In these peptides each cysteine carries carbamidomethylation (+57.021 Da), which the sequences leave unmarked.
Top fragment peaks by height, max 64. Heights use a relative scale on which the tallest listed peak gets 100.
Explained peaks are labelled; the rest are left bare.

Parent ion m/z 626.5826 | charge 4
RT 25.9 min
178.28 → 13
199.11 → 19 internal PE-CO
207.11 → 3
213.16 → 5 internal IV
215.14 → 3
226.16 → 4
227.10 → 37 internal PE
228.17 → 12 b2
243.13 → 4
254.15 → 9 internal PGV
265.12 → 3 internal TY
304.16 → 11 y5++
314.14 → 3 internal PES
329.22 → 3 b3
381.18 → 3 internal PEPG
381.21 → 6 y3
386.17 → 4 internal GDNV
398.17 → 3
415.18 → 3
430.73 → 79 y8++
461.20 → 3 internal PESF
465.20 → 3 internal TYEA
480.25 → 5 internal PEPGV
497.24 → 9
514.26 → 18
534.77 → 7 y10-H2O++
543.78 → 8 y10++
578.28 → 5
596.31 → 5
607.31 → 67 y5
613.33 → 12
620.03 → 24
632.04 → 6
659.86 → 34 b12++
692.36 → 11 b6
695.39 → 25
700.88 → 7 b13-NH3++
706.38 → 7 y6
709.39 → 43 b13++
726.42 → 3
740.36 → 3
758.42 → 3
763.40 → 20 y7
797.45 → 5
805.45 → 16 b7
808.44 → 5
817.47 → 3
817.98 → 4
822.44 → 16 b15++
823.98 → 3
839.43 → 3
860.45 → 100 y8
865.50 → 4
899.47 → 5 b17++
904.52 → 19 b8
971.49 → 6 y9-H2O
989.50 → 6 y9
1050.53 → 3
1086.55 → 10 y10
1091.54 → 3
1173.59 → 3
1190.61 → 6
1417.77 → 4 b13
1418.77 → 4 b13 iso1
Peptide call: VKTYEAIVKGDNVPEPGVPESFK - high, 99%
Formula: C114H179N27O36
Theoretical neutral mass: 2502.3006 Da
Share of listed intensity explained: 76%

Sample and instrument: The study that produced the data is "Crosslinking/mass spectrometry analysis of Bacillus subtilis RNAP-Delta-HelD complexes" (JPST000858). Recorded for this sample: organism: Bacillus subtilis; material: purified RNA polymerase complex; genotype: RNAP from helD and rpoE (delta) deletion strain; treatment: delta and HelD added; extract: SEC-enriched crosslinked peptides; fraction: SEC fraction 6. The digesting enzyme was trypsin. Mass spectrometer: Orbitrap Fusion Lumos.